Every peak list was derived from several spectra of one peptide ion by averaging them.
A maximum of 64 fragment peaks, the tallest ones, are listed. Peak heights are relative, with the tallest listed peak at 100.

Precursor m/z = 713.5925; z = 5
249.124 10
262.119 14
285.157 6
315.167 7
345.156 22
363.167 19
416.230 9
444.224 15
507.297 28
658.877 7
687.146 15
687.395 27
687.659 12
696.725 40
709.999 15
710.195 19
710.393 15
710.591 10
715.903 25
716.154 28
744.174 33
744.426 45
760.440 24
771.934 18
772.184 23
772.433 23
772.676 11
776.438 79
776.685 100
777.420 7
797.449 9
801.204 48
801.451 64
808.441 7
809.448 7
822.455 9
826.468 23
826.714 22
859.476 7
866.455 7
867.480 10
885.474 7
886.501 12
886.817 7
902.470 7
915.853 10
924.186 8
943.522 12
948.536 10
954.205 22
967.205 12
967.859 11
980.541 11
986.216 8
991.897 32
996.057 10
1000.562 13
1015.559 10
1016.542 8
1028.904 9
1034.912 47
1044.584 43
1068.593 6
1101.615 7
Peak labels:
b3	262.119
y3-18	315.167
b4-18	345.156
b4	363.167
b5-18	444.224
y13^3+	507.297
y19^3+	696.725
prec-18^5+	709.999
prec-17^5+	710.195
prec-17^5+ M+1	710.393
prec-17^5+ M+2	710.591
y13^2+	760.440
y7	797.449
y14-17^2+	809.448
y15^2+	867.480
y25^3+	915.853
y26^3+	954.205
y27^3+	991.897
y18^2+	996.057
y28^3+	1034.912
y19^2+	1044.584
y9	1068.593
y30^3+	1101.615
Suggested sequence: GGFTVELN(+0.98)GIRAFLPGSLVDVRPVRDTLHLEGK [0.90]
Mods: deamidation on N8; Molecular formula: C160H259N45O47; Calculated monoisotopic mass: 3562.9260 Da; Bonds covered: 12 of 32; Organism: Escherichia coli; Order taken from the database: G1-F3, G9-L14, G16-L18, V19-D20, V21-V24, R25-D26, T27-K33

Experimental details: The sample under study is from Escherichia coli. Fragmentation technique: HCD.